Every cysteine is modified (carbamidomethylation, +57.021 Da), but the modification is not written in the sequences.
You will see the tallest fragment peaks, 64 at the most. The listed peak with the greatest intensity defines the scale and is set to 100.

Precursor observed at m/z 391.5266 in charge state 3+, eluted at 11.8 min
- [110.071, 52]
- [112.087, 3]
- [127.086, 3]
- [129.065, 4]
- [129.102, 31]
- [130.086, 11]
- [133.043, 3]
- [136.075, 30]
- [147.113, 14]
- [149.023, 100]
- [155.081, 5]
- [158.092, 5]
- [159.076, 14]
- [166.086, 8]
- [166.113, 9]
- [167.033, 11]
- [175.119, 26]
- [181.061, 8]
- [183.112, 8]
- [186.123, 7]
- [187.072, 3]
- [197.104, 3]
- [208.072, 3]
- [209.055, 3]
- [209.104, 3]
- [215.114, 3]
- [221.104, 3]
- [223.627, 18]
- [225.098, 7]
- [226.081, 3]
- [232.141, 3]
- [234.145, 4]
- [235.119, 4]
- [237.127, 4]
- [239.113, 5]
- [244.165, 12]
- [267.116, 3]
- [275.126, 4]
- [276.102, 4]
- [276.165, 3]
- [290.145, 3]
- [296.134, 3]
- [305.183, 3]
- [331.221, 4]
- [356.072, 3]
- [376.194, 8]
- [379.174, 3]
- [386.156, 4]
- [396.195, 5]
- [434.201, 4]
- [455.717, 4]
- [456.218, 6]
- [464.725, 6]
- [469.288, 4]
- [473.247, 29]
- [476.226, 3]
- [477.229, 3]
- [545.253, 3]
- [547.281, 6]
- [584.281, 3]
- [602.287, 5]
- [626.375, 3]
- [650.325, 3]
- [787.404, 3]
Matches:
- DAQAGKEPGGSR - high
Mods: none
Elemental formula: C46H77N17O19
Intensity explained: 19%
Bonds covered: 7 of 11
Organism: Homo sapiens
Order not fixed by the main ion series: D1-A2, Q3-A4, G5-K6
Assigned peaks: imm(R-NH3) 112.09, y1-NH3 158.09, a2 159.08, y1 175.12, b2 187.07, y5^2+ 237.13, y4 376.19, b10^2+ 456.22, y5 473.25, y6-H2O 584.28, y6 602.29, y8 787.40

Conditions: Biological source: Homo sapiens. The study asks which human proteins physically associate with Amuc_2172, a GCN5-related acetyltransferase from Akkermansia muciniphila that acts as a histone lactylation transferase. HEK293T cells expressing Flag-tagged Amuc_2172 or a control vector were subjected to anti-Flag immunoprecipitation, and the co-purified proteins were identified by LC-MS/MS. Sample details: strain: HEK293T; material: cells; genotype: control vector; treatment: control (empty vector); extract: anti-Flag immunoprecipitation. Protease: trypsin. The fragmentation method was HCD, and the measurements were made on Orbitrap Fusion Lumos.